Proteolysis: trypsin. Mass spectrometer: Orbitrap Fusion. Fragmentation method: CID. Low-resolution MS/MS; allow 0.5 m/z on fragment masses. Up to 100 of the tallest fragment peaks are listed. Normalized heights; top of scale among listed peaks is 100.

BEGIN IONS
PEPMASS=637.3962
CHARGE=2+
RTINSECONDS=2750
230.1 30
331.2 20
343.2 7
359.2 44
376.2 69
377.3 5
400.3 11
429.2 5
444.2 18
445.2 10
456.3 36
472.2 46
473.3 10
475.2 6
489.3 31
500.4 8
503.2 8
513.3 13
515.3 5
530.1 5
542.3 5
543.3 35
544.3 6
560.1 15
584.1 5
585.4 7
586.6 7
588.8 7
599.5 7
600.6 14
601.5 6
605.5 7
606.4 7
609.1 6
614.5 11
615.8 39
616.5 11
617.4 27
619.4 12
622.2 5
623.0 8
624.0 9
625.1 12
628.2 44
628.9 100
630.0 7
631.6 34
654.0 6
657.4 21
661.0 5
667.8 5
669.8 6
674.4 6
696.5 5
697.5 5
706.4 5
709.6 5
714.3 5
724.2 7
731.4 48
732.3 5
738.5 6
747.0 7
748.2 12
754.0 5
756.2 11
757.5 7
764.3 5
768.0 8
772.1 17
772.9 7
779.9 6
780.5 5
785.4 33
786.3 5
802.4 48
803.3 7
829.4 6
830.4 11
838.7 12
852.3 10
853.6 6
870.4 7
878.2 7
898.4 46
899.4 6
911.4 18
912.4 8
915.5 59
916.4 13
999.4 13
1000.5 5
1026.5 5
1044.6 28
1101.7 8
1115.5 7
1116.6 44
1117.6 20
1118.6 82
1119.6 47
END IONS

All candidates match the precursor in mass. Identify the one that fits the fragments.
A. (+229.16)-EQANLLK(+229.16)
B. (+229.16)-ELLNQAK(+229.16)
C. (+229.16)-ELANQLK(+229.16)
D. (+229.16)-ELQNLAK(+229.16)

Option C, (+229.16)-ELANQLK(+229.16). A count of matched b and y ions gives 6 for A, 7 for B, 12 for C and 10 for D.

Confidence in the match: high, 99%
Matched peaks: 376.2 y1, 489.3 y2, 617.4 y3, 731.4 y4, 802.4 y5, 915.5 y6, 359.2 b1, 472.2 b2, 543.3 b3, 657.4 b4, 785.4 b5, 898.4 b6, 331.2 a1, 444.2 a2, 515.3 a3, 870.4 a6, 628.2 precursor-H2O 2+, 377.3 y1 isotope, 473.3 b2 isotope, 544.3 b3 isotope, 732.3 y4 isotope, 786.3 b5 isotope, 803.3 y5 isotope, 899.4 b6 isotope, 916.4 y6 isotope